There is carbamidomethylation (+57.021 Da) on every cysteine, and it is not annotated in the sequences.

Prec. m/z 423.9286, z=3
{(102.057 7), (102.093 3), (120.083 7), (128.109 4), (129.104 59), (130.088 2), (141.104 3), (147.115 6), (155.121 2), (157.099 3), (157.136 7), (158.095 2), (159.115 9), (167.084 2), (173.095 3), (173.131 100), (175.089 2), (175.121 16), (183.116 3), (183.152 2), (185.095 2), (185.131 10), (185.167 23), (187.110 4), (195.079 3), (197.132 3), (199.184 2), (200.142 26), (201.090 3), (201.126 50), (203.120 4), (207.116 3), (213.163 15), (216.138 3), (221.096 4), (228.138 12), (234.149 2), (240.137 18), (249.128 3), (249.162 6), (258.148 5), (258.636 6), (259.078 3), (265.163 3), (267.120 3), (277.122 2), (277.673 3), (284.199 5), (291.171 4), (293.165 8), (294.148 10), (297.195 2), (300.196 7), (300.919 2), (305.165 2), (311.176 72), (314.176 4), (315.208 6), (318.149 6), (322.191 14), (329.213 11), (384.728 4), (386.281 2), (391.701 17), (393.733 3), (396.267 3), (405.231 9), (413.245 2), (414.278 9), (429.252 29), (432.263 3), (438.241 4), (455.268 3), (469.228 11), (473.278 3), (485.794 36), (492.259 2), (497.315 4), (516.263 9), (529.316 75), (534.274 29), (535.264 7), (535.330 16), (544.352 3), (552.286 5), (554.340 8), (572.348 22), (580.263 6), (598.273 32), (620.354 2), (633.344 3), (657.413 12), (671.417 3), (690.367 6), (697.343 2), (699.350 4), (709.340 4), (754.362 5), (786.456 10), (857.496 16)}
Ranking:
#1 SLVLAEKPSVAR (prob. 99%)
Modifications: none
Molecular formula: C56H100N16O17
Theoretical neutral mass: 1268.7452 Da
Matched intensity: 42%
Cleavages seen: 8 of 11
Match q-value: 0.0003
From protein: DNA topoisomerase 3 (topB, A0A2X0QJF9)
Organism: Brochothrix thermosphacta
Precursor neutral mass: 1268.764 Da
Order not fixed by the main ion series: S1-L2, S9-A11
Peak labels: 175.121 y1+, 432.263 y4+, 529.316 y5+, 265.163 y5++, 657.413 y6+, 329.213 y6++, 786.456 y7+, 393.733 y7++, 857.496 y8+, 429.252 y8++, 485.794 y9++, 535.330 y10++, 201.126 b2+, 300.196 b3+, 158.095 y1-NH3+, 384.728 y7-H2O++, 183.116 b2-H2O+, 173.131 a2+, 240.137 internal-SVA-H2O, 258.148 internal-SVA, 284.199 internal-VLA, 314.176 internal-LAE, 413.245 internal-VLAE, 102.057 immonium E
Looks chimeric with: KSVVTGVEM(ox)FR/3 at m/z 423.57, with 216.138 b2+, 315.208 b3+, 322.191 y2+, 414.278 b4+, 469.228 y3+, 572.348 b6+, 598.273 y4+, 671.417 b7+, 697.343 y5+, 754.362 y6+

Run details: Sample details: material: bacterial cells; medium: meat simulation medium; time: exponential growth phase. Peptides were produced with trypsin as the protease. Recorded with HCD fragmentation (instrument: Q Exactive HF-X).